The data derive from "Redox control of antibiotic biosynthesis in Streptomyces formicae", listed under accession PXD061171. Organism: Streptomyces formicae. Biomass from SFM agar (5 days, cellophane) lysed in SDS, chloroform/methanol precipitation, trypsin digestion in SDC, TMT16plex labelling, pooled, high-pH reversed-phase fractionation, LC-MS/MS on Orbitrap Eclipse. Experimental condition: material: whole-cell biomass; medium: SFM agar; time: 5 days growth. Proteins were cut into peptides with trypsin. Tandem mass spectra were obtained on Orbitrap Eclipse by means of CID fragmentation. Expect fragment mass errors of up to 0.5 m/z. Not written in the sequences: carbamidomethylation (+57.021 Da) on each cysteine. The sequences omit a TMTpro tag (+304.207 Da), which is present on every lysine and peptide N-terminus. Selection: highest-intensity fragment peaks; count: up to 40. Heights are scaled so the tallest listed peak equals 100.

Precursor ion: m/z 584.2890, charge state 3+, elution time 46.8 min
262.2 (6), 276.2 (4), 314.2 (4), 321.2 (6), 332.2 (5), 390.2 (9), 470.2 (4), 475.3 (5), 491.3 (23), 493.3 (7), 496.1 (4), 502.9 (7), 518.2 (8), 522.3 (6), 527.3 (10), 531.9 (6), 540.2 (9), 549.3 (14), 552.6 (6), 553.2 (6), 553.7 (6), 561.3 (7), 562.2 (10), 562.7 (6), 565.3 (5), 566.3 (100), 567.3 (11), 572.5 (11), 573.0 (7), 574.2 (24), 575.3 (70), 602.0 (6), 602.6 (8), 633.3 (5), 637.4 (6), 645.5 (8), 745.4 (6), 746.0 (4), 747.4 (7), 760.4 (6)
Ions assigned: 262.2 -> y2 +SR | 390.2 -> y4 +GA | 518.2 -> y5 +Q | 633.3 -> y6 +D | 747.4 -> y7 +N | 475.3 -> b2 +GL | 574.2 -> b3 +V | 645.5 -> b4 +A | 760.4 -> b5 +D | 745.4 -> b12++
Proposed peptides: {"GLVADDENDQGASR": "probable, 90%"}
Modifications: only the fixed ones | Formula: C64[13C]7H116N20[15N]2O29 | Theoretical neutral mass: 1749.8454 Da | Error: -0.1 ppm | From protein: Serine/threonine protein phosphatase (KY5_6116, A0A291QI31) | Protein positions: 57-70 | Taxon: Streptomyces formicae | Measured neutral mass: 1749.845 Da | Order taken from the database: G1-L2, D6-E7, G11-A12, S13-R14